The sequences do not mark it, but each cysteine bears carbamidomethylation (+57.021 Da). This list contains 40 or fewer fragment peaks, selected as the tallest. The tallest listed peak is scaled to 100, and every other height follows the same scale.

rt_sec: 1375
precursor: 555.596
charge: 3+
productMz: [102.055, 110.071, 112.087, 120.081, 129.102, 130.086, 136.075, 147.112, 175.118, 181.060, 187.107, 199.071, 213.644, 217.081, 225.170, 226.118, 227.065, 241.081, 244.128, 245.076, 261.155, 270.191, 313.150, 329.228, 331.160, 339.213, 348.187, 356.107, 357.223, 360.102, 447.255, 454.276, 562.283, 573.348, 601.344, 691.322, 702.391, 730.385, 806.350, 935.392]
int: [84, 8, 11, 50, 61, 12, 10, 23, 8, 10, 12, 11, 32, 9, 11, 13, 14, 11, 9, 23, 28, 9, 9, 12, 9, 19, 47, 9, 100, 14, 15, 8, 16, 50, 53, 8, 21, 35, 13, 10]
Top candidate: RISPFEEDEDVSNK
ID confidence: firm
Formula: C70H109N19O28 | Intensity explained: 85% | Cleavages seen: 12 of 13 | Precursor neutral mass: 1663.766 Da
Peak assignments: immonium E = 102.055; immonium R-NH3 = 112.087; immonium F = 120.081; y1-H2O = 129.102; y1-NH3 = 130.086; y1 = 147.112; internal VS = 187.107; internal ED-CO = 217.081; internal ED-H2O = 227.065; y2-NH3 = 244.128; internal ED = 245.076; y2 = 261.155; b2 = 270.191; a3 = 329.228; y3-NH3 = 331.160; b3-H2O = 339.213; y3 = 348.187; b3 = 357.223; internal DED = 360.102; y4 = 447.255; b4 = 454.276; y5 = 562.283; a5 = 573.348; b5 = 601.344; y6 = 691.322; a6 = 702.391; b6 = 730.385; y7 = 806.350; y8 = 935.392

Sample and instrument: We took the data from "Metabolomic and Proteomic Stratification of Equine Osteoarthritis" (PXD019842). Sample: Equus caballus. Sample details: material: synovial fluid; extract: ProteoMiner depleted. Digestion protease: trypsin. The spectra were recorded on Q Exactive.